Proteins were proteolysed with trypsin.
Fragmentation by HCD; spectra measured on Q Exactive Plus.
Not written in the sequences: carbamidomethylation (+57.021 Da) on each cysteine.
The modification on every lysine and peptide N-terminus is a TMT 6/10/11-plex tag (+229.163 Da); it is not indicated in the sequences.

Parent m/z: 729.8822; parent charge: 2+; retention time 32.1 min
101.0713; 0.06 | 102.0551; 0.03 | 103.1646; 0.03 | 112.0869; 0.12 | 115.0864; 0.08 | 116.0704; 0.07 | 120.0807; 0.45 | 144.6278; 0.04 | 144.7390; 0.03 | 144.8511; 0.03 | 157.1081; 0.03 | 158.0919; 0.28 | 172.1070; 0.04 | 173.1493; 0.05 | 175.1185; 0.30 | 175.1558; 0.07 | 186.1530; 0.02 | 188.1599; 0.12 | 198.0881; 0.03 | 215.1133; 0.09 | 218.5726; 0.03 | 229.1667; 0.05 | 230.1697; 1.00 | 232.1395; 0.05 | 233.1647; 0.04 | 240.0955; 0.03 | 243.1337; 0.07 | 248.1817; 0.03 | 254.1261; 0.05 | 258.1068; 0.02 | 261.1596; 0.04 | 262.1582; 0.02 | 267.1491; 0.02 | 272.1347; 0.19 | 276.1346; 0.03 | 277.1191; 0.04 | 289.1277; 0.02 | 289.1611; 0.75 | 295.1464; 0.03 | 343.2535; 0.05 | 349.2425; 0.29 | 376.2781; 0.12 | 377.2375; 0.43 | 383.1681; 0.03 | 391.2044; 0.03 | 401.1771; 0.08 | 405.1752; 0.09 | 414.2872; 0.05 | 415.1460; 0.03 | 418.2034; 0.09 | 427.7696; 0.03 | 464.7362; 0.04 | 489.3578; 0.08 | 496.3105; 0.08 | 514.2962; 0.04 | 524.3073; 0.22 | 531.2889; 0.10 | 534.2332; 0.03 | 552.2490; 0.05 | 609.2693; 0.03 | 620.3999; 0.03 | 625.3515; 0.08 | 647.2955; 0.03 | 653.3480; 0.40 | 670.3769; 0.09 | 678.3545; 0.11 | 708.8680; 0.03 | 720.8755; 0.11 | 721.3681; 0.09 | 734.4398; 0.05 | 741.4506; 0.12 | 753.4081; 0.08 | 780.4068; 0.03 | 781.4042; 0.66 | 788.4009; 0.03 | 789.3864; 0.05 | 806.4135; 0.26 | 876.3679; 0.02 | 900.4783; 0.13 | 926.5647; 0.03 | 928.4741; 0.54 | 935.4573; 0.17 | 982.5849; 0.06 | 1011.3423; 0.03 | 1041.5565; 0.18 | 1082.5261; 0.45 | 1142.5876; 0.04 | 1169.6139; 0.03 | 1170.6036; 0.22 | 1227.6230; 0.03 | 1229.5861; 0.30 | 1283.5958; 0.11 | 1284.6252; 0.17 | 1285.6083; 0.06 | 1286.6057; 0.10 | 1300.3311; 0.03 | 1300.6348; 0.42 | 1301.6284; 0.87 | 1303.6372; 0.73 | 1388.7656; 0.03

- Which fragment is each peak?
  175.1185: y1 | 232.1395: y2 | 289.1611: y3 | 418.2034: y4 | 531.2889: y5 | 678.3545: y6 | 806.4135: y7 | 935.4573: y8 | 1082.5261: y9 | 377.2375: b1 | 524.3073: b2 | 653.3480: b3 | 781.4042: b4 | 928.4741: b5 | 1041.5565: b6 | 1170.6036: b7 | 1227.6230: b8 | 157.1081: y1-H2O | 158.0919: y1-NH3 | 215.1133: y2-NH3 | 272.1347: y3-NH3 | 401.1771: y4-NH3 | 788.4009: y7-H2O | 789.3864: y7-NH3 | 349.2425: a1 | 496.3105: a2 | 625.3515: a3 | 753.4081: a4 | 900.4783: a5 | 720.8755: precursor-H2O^2+ | 721.3681: precursor-NH3^2+ | 233.1647: int(FL-CO) | 240.0955: int(EQ-H2O) | 243.1337: int(LE) | 258.1068: int(EQ) | 261.1596: int(FL) | 276.1346: int(QF) | 277.1191: int(FE) | 405.1752: int(FEQ) | 101.0713: immonium Q | 102.0551: immonium E | 112.0869: immonium R-NH3 | 120.0807: immonium F | 230.1697: whole tag

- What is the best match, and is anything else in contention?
  FFEQFLEGGR (very high, 99%)